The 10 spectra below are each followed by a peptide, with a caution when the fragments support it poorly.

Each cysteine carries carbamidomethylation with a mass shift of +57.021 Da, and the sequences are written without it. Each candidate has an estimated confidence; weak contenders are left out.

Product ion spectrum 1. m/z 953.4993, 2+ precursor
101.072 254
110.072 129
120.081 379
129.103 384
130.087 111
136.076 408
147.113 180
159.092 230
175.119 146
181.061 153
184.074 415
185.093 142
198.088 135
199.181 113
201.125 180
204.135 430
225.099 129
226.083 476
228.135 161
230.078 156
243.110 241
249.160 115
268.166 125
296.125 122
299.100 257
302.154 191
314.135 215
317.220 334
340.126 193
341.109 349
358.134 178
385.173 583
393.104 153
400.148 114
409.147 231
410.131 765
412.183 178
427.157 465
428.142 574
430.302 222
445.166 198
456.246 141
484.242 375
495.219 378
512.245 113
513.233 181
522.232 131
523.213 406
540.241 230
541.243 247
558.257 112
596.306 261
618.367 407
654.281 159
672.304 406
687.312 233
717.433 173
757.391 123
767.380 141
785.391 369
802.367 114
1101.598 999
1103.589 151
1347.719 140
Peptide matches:
1. QNDSIFVPSEAVGMIIGK selected as M+1 - confident
Modified residues: none | Molecular formula: C84H137N21O27S | Calculated mass: 1903.9713 Da | Share of listed intensity explained: 59% | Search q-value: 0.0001 | Organism: Neurospora crassa
Peak identities: 147.113 -> y1; 204.135 -> y2; 317.220 -> y3; 430.302 -> y4; 618.367 -> y6; 717.433 -> y7; 1101.598 -> y11; 1347.719 -> y13; 243.110 -> b2; 358.134 -> b3; 445.166 -> b4; 558.257 -> b5; 129.103 -> y1-H2O; 130.087 -> y1-NH3; 225.099 -> b2-H2O; 226.083 -> b2-NH3; 340.126 -> b3-H2O; 341.109 -> b3-NH3; 427.157 -> b4-H2O; 428.142 -> b4-NH3; 540.241 -> b5-H2O; 687.312 -> b6-H2O; 101.072 -> a1; 185.093 -> internal-PS; 201.125 -> internal-SI; 228.135 -> internal-AVG; 230.078 -> internal-ND; 296.125 -> internal-PSE-H2O; 302.154 -> internal-GMI; 314.135 -> internal-PSE; 385.173 -> internal-PSEA; 484.242 -> internal-PSEAV; 120.081 -> imm. F; 541.243 -> b5-H2O 13C

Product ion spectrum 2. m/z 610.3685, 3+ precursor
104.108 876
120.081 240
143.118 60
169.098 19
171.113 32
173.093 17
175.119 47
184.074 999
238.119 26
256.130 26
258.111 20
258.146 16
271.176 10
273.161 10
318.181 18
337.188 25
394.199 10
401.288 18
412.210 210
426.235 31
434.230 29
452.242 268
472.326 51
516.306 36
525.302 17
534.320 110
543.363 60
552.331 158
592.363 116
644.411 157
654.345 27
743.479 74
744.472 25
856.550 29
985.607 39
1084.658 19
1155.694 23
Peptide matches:
1. GLFPASVAVELVTAALLR selected as M+2 - confident
Modified residues: none | Molecular formula: C85H143N21O23 | Calculated mass: 1826.0666 Da | Share of listed intensity explained: 23% | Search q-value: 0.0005 | Organism: Neurospora crassa
Peak identities: 175.119 -> y1; 401.288 -> y3; 472.326 -> y4; 543.363 -> y5; 644.411 -> y6; 743.479 -> y7; 985.607 -> y9; 171.113 -> b2; 318.181 -> b3; 271.176 -> y2-NH3; 143.118 -> a2; 238.119 -> internal-PAS-H2O; 256.130 -> internal-PAS; 258.146 -> internal-ASV; 426.235 -> internal-PASVA; 525.302 -> internal-PASVAV; 120.081 -> imm. F

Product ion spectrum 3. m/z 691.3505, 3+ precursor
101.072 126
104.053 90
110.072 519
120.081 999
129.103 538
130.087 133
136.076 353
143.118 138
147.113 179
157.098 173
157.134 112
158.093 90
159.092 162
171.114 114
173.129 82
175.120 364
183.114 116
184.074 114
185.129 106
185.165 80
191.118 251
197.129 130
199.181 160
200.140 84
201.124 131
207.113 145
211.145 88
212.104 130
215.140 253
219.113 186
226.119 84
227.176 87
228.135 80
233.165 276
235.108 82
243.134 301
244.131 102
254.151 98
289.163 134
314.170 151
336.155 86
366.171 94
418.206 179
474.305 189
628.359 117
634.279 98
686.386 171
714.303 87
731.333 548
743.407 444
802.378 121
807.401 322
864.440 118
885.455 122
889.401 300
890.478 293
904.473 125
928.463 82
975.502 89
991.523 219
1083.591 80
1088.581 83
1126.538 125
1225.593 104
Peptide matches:
1. LLQDQMGVLALSAPTDENR selected as M+1 - fairly confident
Modified residues: none | Molecular formula: C87H147N25O31S | Calculated mass: 2070.0416 Da | Share of listed intensity explained: 22% | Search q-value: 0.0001 | Organism: Neurospora crassa
Peak identities: 175.120 -> y1; 289.163 -> y2; 418.206 -> y3; 634.279 -> y5; 731.333 -> y6; 366.171 -> y6^2+; 802.378 -> y7; 889.401 -> y8; 227.176 -> b2; 885.455 -> b8; 158.093 -> y1-NH3; 714.303 -> y6-NH3; 199.181 -> a2; 101.072 -> imm. Q; 104.053 -> imm. M

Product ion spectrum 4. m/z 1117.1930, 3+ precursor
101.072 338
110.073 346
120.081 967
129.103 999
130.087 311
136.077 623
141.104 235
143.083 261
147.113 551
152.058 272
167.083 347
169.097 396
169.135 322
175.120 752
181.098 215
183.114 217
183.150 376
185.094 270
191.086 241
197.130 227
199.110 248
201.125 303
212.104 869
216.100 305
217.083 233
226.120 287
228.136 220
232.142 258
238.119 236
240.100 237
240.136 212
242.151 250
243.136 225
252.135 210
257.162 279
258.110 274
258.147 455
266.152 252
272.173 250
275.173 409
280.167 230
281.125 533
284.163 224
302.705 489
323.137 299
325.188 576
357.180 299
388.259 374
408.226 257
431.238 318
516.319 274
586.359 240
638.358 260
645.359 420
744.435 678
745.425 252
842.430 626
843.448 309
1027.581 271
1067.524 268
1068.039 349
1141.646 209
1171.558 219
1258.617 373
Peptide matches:
1. S(ph)NPNSPATVEPNLLEADFDDGGPSVVEQIQK selected as M+2 - fairly confident
Modified residues: phosphorylation on S1 | Molecular formula: C140H220N37O56P | Calculated mass: 3346.5242 Da | Share of listed intensity explained: 42%
Peak identities: 147.113 -> y1; 275.173 -> y2; 388.259 -> y3; 516.319 -> y4; 645.359 -> y5; 744.435 -> y6; 1027.581 -> y9; 1141.646 -> y11; 129.103 -> y1-H2O; 130.087 -> y1-NH3; 257.162 -> y2-H2O; 258.147 -> y2-NH3; 281.125 -> b3-H3PO4; 212.104 -> internal-GGP; 266.152 -> internal-PSV-H2O; 284.163 -> internal-PSV; 325.188 -> internal-PNL; 357.180 -> internal-VEQ; 638.358 -> internal-PNLLEA; 101.072 -> imm. Q; 120.081 -> imm. F

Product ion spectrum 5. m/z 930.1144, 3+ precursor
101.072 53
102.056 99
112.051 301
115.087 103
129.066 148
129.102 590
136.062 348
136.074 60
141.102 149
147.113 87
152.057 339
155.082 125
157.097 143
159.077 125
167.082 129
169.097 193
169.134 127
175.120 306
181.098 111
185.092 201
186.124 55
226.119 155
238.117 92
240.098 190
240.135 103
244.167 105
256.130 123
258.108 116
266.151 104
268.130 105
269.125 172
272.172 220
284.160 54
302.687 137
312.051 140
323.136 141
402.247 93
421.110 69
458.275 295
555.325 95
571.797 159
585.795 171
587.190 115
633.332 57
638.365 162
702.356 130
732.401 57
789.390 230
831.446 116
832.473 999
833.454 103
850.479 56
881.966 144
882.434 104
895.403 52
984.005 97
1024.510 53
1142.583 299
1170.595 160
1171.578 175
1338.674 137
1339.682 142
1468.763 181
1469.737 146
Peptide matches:
1. EQT(ph)PSVVGAGAGGKPGTAPPSEVGGSTVGR selected as M+1 - tentative
2. EQTPS(ph)VVGAGAGGKPGTAPPSEVGGSTVGR selected as M+1 - doubtful
The site of the modification is ambiguous.
Peak identities under the best match: 175.120 -> y1; 633.332 -> y7; 732.401 -> y8; 1142.583 -> y12; 571.797 -> y12^2+; 1468.763 -> y16; 984.005 -> y23^2+; 258.108 -> b2; 240.098 -> b2-H2O; 421.110 -> b3-H2O; 102.056 -> a1; 101.072 -> imm. Q

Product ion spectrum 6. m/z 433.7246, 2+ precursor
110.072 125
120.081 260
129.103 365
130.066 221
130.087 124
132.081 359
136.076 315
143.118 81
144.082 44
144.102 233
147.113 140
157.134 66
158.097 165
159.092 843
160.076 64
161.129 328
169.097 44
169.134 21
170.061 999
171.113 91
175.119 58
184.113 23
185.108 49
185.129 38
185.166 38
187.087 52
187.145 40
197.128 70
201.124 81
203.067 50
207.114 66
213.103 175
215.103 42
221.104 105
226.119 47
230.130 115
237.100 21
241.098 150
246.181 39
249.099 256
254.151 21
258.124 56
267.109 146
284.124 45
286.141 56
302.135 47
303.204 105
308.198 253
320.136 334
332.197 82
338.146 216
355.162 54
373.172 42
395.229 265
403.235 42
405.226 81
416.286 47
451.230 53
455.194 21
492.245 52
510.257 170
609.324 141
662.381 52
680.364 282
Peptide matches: unknown

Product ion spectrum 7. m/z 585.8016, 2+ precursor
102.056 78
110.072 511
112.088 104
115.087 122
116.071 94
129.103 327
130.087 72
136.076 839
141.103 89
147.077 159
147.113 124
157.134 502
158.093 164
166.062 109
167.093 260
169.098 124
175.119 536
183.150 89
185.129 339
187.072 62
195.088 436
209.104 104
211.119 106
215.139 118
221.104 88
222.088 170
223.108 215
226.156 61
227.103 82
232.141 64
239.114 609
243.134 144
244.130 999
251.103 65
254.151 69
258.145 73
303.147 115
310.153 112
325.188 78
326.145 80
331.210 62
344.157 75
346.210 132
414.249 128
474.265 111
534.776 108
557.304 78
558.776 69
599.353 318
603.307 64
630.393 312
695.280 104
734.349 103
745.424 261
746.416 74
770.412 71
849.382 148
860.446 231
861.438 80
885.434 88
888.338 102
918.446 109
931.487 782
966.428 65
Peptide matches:
1. THADDSVLVGR selected as M+1 - confident
Modified residues: none | Molecular formula: C48H80N16O18 | Calculated mass: 1168.5836 Da | Share of listed intensity explained: 33% | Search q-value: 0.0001 | Organism: Neurospora crassa
Peak identities: 175.119 -> y1; 232.141 -> y2; 331.210 -> y3; 630.393 -> y6; 745.424 -> y7; 860.446 -> y8; 931.487 -> y9; 534.776 -> y10^2+; 239.114 -> b2; 310.153 -> b3; 158.093 -> y1-NH3; 221.104 -> b2-H2O; 211.119 -> a2; 110.072 -> imm. H; 112.088 -> imm. R-NH3

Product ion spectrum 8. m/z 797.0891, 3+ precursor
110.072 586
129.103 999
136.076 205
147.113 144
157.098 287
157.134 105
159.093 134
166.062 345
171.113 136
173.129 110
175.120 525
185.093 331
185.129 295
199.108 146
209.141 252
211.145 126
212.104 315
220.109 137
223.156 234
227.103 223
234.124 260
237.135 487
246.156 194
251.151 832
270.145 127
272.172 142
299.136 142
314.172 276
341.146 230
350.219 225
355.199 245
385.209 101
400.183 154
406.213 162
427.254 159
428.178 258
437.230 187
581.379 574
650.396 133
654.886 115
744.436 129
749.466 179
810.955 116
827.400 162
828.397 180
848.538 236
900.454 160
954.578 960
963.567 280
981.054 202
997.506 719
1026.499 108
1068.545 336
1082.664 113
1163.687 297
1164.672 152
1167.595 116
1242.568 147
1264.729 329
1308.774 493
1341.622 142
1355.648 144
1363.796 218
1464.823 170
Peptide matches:
1. SPNEPTAAGPSAPEKPLYPVLPR selected as M+1 - confident
Modified residues: none | Molecular formula: C108H170N28O33 | Calculated mass: 2387.2485 Da | Share of listed intensity explained: 32% | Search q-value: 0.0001 | Organism: Neurospora crassa
Peak identities: 175.120 -> y1; 272.172 -> y2; 581.379 -> y5; 744.436 -> y6; 954.578 -> y8; 1082.664 -> y9; 1308.774 -> y11; 654.886 -> y11^2+; 810.955 -> y15^2+; 981.054 -> y19^2+; 185.093 -> b2; 299.136 -> b3; 428.178 -> b4; 157.098 -> a2; 400.183 -> a4; 270.145 -> internal-PTA; 341.146 -> internal-PNE; 355.199 -> internal-PEK; 136.076 -> imm. Y

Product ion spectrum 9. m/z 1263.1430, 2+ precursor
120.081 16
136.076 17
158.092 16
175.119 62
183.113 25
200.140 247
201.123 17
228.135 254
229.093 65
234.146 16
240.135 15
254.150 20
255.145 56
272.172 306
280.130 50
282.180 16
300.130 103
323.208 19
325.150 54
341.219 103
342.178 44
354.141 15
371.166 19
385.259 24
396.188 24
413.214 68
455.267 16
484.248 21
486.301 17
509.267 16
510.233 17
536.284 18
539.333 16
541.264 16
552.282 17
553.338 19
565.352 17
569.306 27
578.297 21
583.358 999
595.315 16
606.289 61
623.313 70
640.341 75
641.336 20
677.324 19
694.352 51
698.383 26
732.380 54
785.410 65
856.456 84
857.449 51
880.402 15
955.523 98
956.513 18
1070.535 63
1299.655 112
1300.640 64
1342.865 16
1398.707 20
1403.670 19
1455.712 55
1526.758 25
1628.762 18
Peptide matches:
1. NILNNAAGETAGVTQDVASDPTLPR selected as M+1 - confident
Modified residues: none | Molecular formula: C105H174N32O40 | Calculated mass: 2523.2565 Da | Share of listed intensity explained: 80% | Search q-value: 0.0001 | Organism: Neurospora crassa
Peak identities: 175.119 -> y1; 272.172 -> y2; 385.259 -> y3; 486.301 -> y4; 583.358 -> y5; 698.383 -> y6; 785.410 -> y7; 856.456 -> y8; 955.523 -> y9; 1070.535 -> y10; 1299.655 -> y12; 1398.707 -> y13; 228.135 -> b2; 341.219 -> b3; 455.267 -> b4; 569.306 -> b5; 640.341 -> b6; 158.092 -> y1-NH3; 255.145 -> y2-NH3; 565.352 -> y5-H2O; 641.336 -> y12-H2O^2+; 323.208 -> b3-H2O; 552.282 -> b5-NH3; 623.313 -> b6-NH3; 694.352 -> b7-NH3; 200.140 -> a2; 183.113 -> internal-VT-H2O; 201.123 -> internal-VT; 229.093 -> internal-NN; 300.130 -> internal-NNA; 342.178 -> internal-LNN; 371.166 -> internal-NNAA; 413.214 -> internal-LNNA

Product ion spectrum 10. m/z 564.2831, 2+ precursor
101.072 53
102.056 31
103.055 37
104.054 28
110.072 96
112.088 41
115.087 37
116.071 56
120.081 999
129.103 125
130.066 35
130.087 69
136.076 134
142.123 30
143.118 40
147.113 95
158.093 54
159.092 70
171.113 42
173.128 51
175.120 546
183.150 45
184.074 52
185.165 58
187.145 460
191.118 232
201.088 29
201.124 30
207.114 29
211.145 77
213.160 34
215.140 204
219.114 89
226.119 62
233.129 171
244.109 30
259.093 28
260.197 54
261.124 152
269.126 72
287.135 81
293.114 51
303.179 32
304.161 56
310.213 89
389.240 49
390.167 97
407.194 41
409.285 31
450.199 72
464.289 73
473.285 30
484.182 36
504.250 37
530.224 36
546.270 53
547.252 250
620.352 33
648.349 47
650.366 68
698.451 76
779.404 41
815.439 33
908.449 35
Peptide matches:
1. FAEEWGFIK selected as M+1 - fairly confident
Modified residues: none | Molecular formula: C56H75N11O14 | Calculated mass: 1125.5495 Da | Share of listed intensity explained: 33% | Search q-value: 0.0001 | Organism: Neurospora crassa
Peak identities: 147.113 -> y1; 260.197 -> y2; 464.289 -> y4; 650.366 -> y5; 779.404 -> y6; 908.449 -> y7; 219.114 -> b2; 129.103 -> y1-H2O; 130.087 -> y1-NH3; 191.118 -> a2; 102.056 -> imm. E; 120.081 -> imm. F; 159.092 -> imm. W

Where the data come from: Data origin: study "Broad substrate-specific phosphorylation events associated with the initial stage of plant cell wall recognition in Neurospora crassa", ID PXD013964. The sample comes from Neurospora crassa. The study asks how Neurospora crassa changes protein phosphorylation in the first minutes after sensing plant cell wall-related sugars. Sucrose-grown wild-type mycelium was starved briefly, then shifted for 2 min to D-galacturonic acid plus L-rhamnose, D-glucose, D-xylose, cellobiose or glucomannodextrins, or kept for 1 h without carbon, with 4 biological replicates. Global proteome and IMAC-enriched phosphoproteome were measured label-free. Protease used: trypsin. Analysis was carried out on Q Exactive.